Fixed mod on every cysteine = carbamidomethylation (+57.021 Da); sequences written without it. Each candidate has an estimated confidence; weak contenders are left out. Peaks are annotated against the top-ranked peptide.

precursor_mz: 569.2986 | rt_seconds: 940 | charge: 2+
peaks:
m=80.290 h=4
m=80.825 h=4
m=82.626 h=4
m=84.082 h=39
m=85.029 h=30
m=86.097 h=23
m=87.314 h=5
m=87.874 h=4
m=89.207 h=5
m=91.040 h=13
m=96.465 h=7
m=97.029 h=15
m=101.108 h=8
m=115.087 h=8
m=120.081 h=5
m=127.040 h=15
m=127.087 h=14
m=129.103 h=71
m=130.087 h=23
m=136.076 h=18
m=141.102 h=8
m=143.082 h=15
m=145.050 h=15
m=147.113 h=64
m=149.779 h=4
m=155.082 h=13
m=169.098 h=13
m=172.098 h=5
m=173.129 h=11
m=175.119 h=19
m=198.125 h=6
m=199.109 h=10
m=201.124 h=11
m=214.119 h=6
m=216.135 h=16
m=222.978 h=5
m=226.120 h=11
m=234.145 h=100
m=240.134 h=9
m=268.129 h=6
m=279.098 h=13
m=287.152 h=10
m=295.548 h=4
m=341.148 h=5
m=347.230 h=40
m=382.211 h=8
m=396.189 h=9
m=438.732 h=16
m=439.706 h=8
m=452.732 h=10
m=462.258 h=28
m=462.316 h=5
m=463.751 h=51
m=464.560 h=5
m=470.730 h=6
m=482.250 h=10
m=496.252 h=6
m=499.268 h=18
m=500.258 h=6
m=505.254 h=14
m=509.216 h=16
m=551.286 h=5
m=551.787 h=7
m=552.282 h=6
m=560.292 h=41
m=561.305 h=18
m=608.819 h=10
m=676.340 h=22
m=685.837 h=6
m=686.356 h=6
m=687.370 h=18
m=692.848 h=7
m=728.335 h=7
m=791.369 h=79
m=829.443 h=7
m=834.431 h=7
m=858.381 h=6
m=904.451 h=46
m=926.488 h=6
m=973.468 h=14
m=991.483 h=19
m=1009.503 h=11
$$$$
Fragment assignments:
147.113,y1 +K
234.145,y2 +S
347.230,y3 +I
462.258,y4 +D
834.431,y7 +KED
561.305,b4
676.340,b5 +D
791.369,b6 +D
396.189,b6²⁺
904.451,b7 +I
452.732,b7²⁺
991.483,b8 +S
496.252,b8²⁺
129.103,y1-H2O
130.087,y1-NH3
216.135,y2-H2O
287.152,b2-NH3
973.468,b8-H2O
560.292,precursor-H2O²⁺
173.129,internal IS-CO
201.124,internal IS
84.082,immonium K-NH3
86.097,immonium L/I
101.108,immonium K
120.081,immonium F
Sequence: FRKEDDISK 99%
Mods: none | Molecular formula: C49H80N14O17 | Calculated monoisotopic mass: 1136.5826 Da | Precursor error: +0.1 ppm | Share of listed intensity explained: 55% | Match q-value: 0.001 | Protein: Cytochrome c oxidase subunit 4 (WBGene00274081, A0A2A6BMN4) | Position in protein: 70-78 | Species: Pristionchus pacificus | Observed mass: 1136.583 Da

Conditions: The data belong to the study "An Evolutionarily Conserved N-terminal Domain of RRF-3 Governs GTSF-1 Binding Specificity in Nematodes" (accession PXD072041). Species in the dataset: Caenorhabditis briggsae and Pristionchus pacificus. Recorded for this sample: material: whole animals (gravid adults); genotype: wild type; treatment: IgG control (rabbit IgG); time: adult; extract: immunoprecipitation. Cleaved with trypsin. Instrument: Q Exactive Plus; fragmentation: HCD.